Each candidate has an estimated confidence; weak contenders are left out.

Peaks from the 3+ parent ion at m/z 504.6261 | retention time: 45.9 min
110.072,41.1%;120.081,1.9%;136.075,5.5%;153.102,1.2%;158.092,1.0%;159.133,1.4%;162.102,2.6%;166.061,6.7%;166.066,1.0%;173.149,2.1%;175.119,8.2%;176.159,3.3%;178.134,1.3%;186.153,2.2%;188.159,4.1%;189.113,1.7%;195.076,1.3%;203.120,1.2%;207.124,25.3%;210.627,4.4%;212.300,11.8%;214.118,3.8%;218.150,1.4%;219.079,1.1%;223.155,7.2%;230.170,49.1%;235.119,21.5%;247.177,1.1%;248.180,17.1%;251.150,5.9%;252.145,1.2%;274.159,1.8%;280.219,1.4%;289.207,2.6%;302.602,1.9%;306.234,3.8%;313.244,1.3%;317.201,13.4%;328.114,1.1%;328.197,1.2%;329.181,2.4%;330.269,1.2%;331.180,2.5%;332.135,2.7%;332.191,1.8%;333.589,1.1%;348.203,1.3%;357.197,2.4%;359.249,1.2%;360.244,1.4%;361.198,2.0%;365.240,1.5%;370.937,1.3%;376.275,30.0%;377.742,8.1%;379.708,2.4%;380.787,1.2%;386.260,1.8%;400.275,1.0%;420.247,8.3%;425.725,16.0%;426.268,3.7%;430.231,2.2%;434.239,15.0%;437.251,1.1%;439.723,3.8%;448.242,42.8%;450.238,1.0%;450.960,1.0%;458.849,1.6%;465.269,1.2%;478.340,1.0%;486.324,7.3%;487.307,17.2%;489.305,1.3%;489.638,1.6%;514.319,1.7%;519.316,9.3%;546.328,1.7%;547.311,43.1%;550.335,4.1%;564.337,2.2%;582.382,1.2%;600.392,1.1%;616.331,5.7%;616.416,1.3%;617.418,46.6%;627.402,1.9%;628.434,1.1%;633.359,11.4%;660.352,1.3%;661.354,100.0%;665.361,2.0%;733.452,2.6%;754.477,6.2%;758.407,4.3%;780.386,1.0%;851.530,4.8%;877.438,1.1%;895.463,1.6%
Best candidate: [TMT6plex]-SMVNPHIQK[TMT6plex] 99%
Mods: a TMT 6/10/11-plex tag on the N-terminus and a TMT 6/10/11-plex tag on K9
Theoretical neutral mass: 1510.8696 Da
Precursor error: -8.6 ppm
Explained intensity: 73%
Bonds covered: 7 of 8
Fragment matches:
376.28  y1
617.42  y3
754.48  y4
377.74  y4^2+
851.53  y5
426.27  y5^2+
317.20  b1
448.24  b2
547.31  b3
661.35  b4
758.41  b5
895.46  b6
359.25  y1-17
486.32  y2-18
487.31  y2-17
600.39  y3-17
430.23  b2-18
439.72  b6-17^2+
289.21  a1
420.25  a2
519.32  a3
633.36  a4
207.12  internal PH-28
214.12  internal VN
223.16  internal HI-28
235.12  internal PH
251.15  internal HI
348.20  internal PHI
110.07  Imm-H
230.17  intact tag

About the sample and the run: The specimen is from Equus caballus. Experimental condition: strain: Thoroughbred; material: gluteus medius muscle; mixed groups: 5 RER-susceptible and 5 control horses in one TMT11 multiplex. Proteins were cut into peptides with trypsin. Acquisition instrument: Q Exactive HF.